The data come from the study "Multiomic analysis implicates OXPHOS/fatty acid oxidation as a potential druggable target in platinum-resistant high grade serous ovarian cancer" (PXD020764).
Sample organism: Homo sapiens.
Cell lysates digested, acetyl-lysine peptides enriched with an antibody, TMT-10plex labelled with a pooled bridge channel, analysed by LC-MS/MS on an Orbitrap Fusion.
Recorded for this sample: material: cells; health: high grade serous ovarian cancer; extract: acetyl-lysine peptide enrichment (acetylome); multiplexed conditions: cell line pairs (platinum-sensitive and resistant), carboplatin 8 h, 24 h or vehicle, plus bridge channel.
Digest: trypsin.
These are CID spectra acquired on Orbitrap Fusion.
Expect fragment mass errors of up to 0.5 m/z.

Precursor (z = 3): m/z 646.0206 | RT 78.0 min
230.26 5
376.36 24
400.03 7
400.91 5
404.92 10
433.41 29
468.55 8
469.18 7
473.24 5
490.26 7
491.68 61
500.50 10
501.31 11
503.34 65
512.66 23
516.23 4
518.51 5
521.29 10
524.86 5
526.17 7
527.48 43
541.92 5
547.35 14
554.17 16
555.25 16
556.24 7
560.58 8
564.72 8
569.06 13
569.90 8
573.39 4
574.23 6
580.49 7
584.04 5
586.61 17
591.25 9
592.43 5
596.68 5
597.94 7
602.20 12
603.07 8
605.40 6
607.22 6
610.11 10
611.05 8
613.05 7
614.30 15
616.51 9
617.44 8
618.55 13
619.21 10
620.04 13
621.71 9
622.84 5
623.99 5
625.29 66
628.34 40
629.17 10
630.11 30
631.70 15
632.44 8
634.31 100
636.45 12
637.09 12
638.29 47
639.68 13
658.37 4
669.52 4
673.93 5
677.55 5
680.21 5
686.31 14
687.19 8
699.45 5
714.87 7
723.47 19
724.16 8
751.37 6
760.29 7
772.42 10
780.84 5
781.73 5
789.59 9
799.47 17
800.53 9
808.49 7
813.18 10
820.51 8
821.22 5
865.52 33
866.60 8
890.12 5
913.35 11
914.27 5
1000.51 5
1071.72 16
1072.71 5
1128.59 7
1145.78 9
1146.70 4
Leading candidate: [TMT6plex]-DIDILNSAGK[Acetyl]M[Oxidation]DK[TMT6plex]
ID confidence: secure, 99%
Calculated monoisotopic mass: 1935.0389 Da; Error: +0.6 ppm; Backbone bonds with an ion: 10 of 12; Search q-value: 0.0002; Measured neutral mass: 1935.040 Da; Stretches of unproven order: D1-D3
Peaks accounted for: 376.36: y1 | 638.29: y3 | 808.49: y4 | 404.92: y4²⁺ | 865.52: y5 | 433.41: y5²⁺ | 512.66: y7²⁺ | 573.39: b3 | 686.31: b4 | 799.47: b5 | 1000.51: b7 | 1071.72: b8 | 1128.59: b9 | 564.72: b9²⁺ | 723.47: b11²⁺ | 503.34: y7-H2O²⁺ | 527.48: b8-H2O²⁺ | 491.68: b7-H2O²⁺ or y2 | 687.19: b4 M+1 | 800.53: b5 M+1 | 866.60: y5 M+1 | 1072.71: b8 M+1